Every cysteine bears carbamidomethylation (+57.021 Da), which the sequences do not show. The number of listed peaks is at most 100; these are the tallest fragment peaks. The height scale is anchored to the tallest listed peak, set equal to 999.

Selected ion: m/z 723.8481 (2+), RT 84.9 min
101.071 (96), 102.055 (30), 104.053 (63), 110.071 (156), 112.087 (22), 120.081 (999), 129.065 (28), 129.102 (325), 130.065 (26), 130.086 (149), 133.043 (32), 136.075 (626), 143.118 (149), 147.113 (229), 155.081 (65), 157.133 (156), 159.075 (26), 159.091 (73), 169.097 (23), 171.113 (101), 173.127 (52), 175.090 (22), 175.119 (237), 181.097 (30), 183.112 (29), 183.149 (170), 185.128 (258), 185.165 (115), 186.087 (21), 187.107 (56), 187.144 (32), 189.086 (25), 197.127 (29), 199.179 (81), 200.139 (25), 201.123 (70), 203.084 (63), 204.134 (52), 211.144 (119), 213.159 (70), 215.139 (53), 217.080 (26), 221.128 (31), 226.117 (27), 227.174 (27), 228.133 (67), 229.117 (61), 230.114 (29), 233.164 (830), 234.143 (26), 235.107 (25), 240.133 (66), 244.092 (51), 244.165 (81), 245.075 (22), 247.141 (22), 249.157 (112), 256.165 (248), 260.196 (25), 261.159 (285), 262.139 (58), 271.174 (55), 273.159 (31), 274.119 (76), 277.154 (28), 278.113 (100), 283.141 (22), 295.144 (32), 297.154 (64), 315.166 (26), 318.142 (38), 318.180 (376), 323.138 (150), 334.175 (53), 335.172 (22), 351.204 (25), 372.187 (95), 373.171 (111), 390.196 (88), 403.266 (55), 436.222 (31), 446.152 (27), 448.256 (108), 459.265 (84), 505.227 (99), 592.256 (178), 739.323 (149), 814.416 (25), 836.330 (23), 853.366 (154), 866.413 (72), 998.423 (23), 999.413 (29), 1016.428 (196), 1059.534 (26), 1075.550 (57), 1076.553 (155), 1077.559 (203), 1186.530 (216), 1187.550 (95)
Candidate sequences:
1. FIGIYNFSDQDK: 0.99
Chemical formula: C67H95N15O21
Monoisotopic mass: 1445.6827 Da
Explained intensity: 56%
Bond coverage: 10 of 11
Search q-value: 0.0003
Precursor neutral mass: 1445.682 Da
Residues whose order the peaks leave open: F1-I2
What each peak is:
immonium F 120.081
a(2) 233.164
immonium Y 136.075
b(3) 318.180
y(1)-H2O 129.102
b(2) 261.159
y(1) 147.113
y(10) 1186.530
y(8) 1016.428
y(5) 592.256
y(7) 853.366
y(6) 739.323
y(1)-NH3 130.086
internal IG-CO 143.118
internal IY-CO 249.157
y(3)-NH3 373.171
internal IG 171.113
internal YN 278.113
y(4) 505.227
immonium Q 101.071
y(3)-H2O 372.187
y(3) 390.196
y(2) 262.139
internal GIY 334.175
internal DQ 244.092
internal IY 277.154
internal SDQD 446.152
internal FS 235.107
y(8)-H2O 998.423

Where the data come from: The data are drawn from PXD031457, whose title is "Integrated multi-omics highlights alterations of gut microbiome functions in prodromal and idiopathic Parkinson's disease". Recorded for this sample: organism: human gut metagenome; material: feces. Enzymatic digestion was performed using trypsin. For these measurements the instrument was Q Exactive HF.